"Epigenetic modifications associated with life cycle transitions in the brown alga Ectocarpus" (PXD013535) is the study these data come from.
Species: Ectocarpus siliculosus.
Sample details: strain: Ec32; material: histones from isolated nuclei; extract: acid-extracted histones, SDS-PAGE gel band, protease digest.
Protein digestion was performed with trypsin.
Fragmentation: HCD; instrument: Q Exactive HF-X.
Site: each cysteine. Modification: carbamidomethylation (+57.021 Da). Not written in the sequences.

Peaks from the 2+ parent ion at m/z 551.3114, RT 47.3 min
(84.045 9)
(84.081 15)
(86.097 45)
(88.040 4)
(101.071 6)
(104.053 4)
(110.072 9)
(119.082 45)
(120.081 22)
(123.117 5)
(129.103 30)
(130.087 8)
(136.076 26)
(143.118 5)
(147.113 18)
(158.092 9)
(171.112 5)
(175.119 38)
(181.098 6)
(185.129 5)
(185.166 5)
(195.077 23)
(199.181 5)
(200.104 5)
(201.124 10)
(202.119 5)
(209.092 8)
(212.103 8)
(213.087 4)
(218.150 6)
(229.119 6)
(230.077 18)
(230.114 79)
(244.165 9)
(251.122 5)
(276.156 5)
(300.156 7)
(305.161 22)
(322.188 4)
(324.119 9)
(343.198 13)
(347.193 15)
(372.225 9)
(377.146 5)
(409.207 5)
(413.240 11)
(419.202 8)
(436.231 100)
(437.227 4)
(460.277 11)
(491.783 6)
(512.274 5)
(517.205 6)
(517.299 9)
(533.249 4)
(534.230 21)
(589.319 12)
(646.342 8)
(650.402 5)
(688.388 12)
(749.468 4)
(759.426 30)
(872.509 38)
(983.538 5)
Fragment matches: y1 +K 147.113 | y2 +E 276.156 | y3 +A 347.193 | y4 +I 460.277 | y5 +E 589.319 | y6 +V 688.388 | y7 +A 759.426 | y8 +L 872.509 | b2 +TQ 230.114 | b3 +L 343.198 | y1-H2O 129.103 | y1-NH3 130.087 | y9-NH3 983.538 | y9-H2O 2+ 491.783 | b2-H2O 212.103 | b2-NH3 213.087 | a2 202.119 | internal AVE 300.156 | internal LAVE 413.240 | immonium E-H2O 84.045 | immonium K-NH3 84.081 | immonium L/I 86.097 | immonium Q 101.071
Ranking:
- TQLAVEIAEK | 0.99
Chemical formula: C48H84N12O17 | Precursor error: +0.5 ppm | Intensity explained: 43% | Backbone bonds with an ion: 8 of 9 | Source protein: Uncharacterized protein (Esi_0011_0154, D8LCQ4) | Protein positions: 369-378 | Taxon: Ectocarpus siliculosus